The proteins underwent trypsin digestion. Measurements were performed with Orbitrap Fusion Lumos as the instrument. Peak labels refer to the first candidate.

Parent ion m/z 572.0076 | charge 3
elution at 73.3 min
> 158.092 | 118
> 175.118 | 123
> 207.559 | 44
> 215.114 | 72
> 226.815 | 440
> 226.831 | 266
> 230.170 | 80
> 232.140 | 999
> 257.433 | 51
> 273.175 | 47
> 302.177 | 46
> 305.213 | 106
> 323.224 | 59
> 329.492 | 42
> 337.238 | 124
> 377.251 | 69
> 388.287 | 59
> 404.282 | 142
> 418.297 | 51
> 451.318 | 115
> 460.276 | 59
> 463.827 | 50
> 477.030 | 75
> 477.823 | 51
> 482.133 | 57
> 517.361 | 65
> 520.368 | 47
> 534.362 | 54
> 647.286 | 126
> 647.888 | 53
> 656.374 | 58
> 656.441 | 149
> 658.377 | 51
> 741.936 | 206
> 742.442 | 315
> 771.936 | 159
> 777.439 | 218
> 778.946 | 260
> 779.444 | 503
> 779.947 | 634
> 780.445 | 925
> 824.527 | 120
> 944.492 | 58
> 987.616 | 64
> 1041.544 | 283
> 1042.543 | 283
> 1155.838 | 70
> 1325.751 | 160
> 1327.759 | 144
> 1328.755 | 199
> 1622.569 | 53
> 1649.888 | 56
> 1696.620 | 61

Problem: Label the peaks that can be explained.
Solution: y1 (175.118) | y2 (232.140) | y5 (647.286) | y8 (944.492) | y9 (1041.544) | b1 (404.282) | b2 (517.361) | b3^2 (337.238) | b6^2 (477.823) | b7^2 (534.362) | b10^2 (741.936) | y1-NH3 (158.092) | y2-NH3 (215.114) | b3-NH3 (656.441) | b4-NH3^2 (377.251) | b5-NH3 (824.527) | cleaved tag (305.213) | b10^2+i (742.442) | y9+i (1042.543)

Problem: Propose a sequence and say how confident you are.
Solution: {"[TMTpro]-VLRPAILWNDGR": 0.99}

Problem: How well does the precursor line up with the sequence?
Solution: Compared with the calculated m/z (572.0076), the error amounts to -0.1 ppm.